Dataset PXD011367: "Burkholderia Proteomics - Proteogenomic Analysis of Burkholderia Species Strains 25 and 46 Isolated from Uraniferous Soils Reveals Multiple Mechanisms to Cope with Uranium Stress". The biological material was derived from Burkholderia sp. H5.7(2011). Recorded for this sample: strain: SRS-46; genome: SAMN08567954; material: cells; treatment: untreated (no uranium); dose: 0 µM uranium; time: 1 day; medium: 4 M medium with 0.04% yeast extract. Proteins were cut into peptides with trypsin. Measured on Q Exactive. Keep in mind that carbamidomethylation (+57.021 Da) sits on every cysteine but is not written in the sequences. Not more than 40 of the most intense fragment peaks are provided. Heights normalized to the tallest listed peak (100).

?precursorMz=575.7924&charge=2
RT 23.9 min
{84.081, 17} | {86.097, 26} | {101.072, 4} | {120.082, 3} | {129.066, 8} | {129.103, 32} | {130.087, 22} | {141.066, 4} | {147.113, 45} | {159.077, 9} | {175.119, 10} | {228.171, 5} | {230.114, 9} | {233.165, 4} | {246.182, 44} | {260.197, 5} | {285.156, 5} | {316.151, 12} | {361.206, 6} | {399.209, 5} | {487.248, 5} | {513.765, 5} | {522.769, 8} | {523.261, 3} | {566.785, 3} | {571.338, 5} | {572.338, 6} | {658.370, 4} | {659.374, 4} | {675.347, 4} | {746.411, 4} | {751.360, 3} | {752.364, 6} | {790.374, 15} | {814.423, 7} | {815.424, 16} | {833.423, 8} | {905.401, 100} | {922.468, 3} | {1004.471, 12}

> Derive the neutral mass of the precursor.
1149.570 Da, found by subtracting 1.00728 from the m/z and multiplying the difference by 2.

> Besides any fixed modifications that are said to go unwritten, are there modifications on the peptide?
No modifications to list.

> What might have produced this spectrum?
LFREEDDVK (almost certain)

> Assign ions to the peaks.
147.113 y(1), 246.182 y(2), 361.206 y(3), 675.347 b(5), 790.374 b(6), 905.401 b(7), 1004.471 b(8), 129.103 y(1)-18, 130.087 y(1)-17, 228.171 y(2)-18, 233.165 a(2), 566.785 p-18^2, 84.081 imm(K-17), 86.097 imm(L/I), 120.082 imm(F)